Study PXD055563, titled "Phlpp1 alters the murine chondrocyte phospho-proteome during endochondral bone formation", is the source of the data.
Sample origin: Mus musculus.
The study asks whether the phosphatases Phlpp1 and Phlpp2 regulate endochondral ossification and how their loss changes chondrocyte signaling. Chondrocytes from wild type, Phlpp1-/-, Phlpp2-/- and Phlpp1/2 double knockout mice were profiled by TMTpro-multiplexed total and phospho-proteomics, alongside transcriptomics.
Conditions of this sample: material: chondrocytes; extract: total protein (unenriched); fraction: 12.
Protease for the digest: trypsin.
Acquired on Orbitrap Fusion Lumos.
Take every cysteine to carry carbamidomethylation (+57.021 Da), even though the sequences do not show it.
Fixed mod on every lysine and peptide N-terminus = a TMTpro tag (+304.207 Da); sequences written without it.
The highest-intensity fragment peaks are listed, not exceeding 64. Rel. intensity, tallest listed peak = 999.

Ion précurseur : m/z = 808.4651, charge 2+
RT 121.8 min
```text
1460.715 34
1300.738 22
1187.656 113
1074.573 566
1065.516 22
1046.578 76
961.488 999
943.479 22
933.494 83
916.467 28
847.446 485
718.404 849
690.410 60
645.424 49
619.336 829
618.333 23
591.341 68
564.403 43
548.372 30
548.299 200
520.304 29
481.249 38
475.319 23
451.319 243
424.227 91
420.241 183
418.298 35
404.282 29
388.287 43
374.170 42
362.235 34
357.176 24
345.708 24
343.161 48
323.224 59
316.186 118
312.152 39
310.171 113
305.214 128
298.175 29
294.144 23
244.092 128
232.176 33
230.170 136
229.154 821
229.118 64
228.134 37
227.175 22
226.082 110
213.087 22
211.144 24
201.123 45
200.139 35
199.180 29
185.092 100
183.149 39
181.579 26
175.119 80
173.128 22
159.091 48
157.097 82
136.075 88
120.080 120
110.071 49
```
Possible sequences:
1. DQAVENILLSPL, secure
Mods: only the fixed ones
Formula: C66[13C]7H123N15[15N]2O23
Monoisotopic mass: 1614.9153 Da
Error: +0.2 ppm
Share of listed intensity explained: 79%
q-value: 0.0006
From protein: Serpin H1 (Serpinh1, P19324)
Organism: Mus musculus
Neutral mass: 1614.916 Da
Order not fixed by the main ion series: P11-L12
Ions assigned: internal-SP-CO 157.097, internal-LS-CO 173.128, internal-SP 185.092, internal-IL-CO 199.180, internal-NI-CO 200.139, internal-LS 201.123, y2-H2O 211.144, internal-EN-H2O 226.082, internal-IL 227.175, internal-NI 228.134, internal-VE 229.118, y2 229.154, internal-EN 244.092, y3-H2O 298.175, tag ion 305.214, y3 316.186, internal-VEN 343.161, internal-ENI 357.176, b1 420.241, a2 520.304, b2 548.299, a3 591.341, b3 619.336, a4 690.410, b4 718.404, b5 847.446, a6 933.494, b6-H2O 943.479, b6 961.488, a7 1046.578, b7 1074.573, b8 1187.656, b9 1300.738